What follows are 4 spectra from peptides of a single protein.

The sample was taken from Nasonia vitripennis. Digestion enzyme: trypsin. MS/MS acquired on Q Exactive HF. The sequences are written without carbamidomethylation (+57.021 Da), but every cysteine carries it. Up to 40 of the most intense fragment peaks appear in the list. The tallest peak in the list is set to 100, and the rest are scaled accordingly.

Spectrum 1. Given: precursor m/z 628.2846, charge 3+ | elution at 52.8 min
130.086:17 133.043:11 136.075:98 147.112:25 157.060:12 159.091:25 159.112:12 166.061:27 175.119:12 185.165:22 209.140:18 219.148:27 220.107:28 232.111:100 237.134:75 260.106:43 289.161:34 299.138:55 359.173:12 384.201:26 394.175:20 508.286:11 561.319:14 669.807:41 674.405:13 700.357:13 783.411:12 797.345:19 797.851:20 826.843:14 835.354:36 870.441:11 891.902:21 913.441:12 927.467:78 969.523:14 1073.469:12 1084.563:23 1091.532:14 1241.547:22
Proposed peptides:
#1 CVVEGPPACWVPHSCK, 99%
Peak assignments:
y1-NH3: 130.086
a1: 133.043
y1: 147.112
immonium W: 159.091
a2: 232.111
b2: 260.106
b3: 359.173
y3: 394.175
y11^2+: 669.807
y7: 913.441
y8: 1073.469
y10: 1241.547

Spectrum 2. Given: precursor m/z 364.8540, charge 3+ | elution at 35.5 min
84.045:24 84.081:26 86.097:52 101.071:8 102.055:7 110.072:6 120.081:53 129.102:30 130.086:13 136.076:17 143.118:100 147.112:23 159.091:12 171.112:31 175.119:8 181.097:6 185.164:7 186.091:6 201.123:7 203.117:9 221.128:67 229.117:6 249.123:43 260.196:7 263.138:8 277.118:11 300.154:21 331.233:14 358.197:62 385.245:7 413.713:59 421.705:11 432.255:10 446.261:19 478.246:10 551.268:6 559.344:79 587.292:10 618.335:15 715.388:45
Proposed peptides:
#1 TFEPWREK, 99%
Peak assignments:
immonium E-H2O: 84.045
immonium K-NH3: 84.081
immonium E: 102.055
immonium F: 120.081
y1-H2O: 129.102
y1-NH3: 130.086
y1: 147.112
immonium W: 159.091
a2: 221.128
b2: 249.123
internal-FE: 277.118
y5^2+: 358.197
y6-H2O^2+: 413.713
y3: 432.255
y4: 618.335
y5: 715.388

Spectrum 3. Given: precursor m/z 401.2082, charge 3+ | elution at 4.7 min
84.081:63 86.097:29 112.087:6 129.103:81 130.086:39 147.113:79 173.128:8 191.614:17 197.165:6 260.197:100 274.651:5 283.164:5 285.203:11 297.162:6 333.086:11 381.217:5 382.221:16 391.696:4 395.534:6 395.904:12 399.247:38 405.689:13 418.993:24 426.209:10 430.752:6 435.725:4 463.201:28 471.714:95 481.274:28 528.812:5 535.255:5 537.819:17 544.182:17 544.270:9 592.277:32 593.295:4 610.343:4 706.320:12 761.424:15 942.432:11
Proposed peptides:
#1 RKNPNGCDIK, 99%
Peak assignments:
immonium K-NH3: 84.081
immonium L/I: 86.097
immonium R-NH3: 112.087
y1-H2O: 129.103
y1-NH3: 130.086
y1: 147.113
b3-NH3^2+: 191.614
y2: 260.197
b2: 285.203
b5-NH3^2+: 297.162
internal-GCD: 333.086
b3-NH3: 382.221
parent-NH3^3+: 395.534
b3: 399.247
b7-NH3^2+: 405.689
b8-NH3^2+: 463.201
b8^2+: 471.714
y4: 535.255
internal-PNGCD: 544.182
y5: 592.277
b5: 610.343
y6: 706.320

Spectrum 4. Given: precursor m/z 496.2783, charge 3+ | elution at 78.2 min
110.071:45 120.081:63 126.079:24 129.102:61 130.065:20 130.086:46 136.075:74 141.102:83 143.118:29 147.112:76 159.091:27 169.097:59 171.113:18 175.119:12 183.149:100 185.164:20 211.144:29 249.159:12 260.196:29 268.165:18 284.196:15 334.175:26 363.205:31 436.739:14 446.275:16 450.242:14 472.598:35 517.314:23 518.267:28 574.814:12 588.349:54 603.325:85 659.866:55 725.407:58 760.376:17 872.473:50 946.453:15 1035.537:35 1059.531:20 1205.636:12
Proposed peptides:
#1 APLGLYFHAAWLK, 99%
Peak assignments:
immonium H: 110.071
immonium F: 120.081
y1-H2O: 129.102
y1-NH3: 130.086
immonium Y: 136.075
a2: 141.102
internal-LG-CO: 143.118
y1: 147.112
immonium W: 159.091
b2: 169.097
internal-LG: 171.113
internal-PL-CO: 183.149
internal-PL: 211.144
y2: 260.196
internal-PLG: 268.165
internal-LGL: 284.196
internal-GLY: 334.175
y6^2+: 363.205
y7^2+: 436.739
y3: 446.275
b8^2+: 450.242
y12^3+: 472.598
y4: 517.314
y9^2+: 574.814
y5: 588.349
y10^2+: 603.325
y11^2+: 659.866
y6: 725.407
y7: 872.473
y8: 1035.537
y10: 1205.636

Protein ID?
Chitin-binding type-2 domain-containing protein (100120933, A0A7M7QHH9).

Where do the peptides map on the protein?
RKNPNGCDIK (226-235), APLGLYFHAAWLK (425-437), TFEPWREK (483-490), CVVEGPPACWVPHSCK (491-506).

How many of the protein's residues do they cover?
47 of 541 amino acid residues (9%).